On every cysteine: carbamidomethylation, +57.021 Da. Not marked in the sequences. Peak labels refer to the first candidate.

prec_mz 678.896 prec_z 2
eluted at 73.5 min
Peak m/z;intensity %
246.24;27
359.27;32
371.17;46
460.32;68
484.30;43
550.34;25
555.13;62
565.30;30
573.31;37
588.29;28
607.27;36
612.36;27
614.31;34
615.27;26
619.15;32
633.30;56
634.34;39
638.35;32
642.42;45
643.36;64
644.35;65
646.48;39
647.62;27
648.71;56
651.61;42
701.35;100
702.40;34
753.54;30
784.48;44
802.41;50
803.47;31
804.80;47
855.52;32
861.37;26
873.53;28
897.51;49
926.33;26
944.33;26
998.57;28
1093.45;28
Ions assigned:
246.24 y2
359.27 y3
460.32 y4
573.31 y5
644.35 y6
701.35 y7
802.41 y8
873.53 y9
550.34 y11^2
614.31 y13^2
371.17 b4
484.30 b5
784.48 b9
897.51 b10
998.57 b11
638.35 b7-H2O
1093.45 b12-H2O
702.40 y7 iso1
803.47 y8 iso1
Match: [Formyl]-TAGLLATGALTLAR (good, 85%); else something unlisted (speculative, 15%)
Chemical formula: C59H105N17O19; Intensity explained: 50%; Bonds covered: 11 of 13; Protein: Uncharacterized protein (TCDM_09798, V5BDQ3); Location: 254-267

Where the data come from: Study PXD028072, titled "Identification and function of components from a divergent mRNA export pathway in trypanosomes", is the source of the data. Organism: Trypanosoma cruzi Dm28c. Sample details: strain: Dm28c; treatment: pull-down bait TcSub2. Peptides were generated by digestion with trypsin. What were the spectra measured on? LTQ Orbitrap XL ETD. Fragment masses are of low resolution, good to about 0.5 m/z.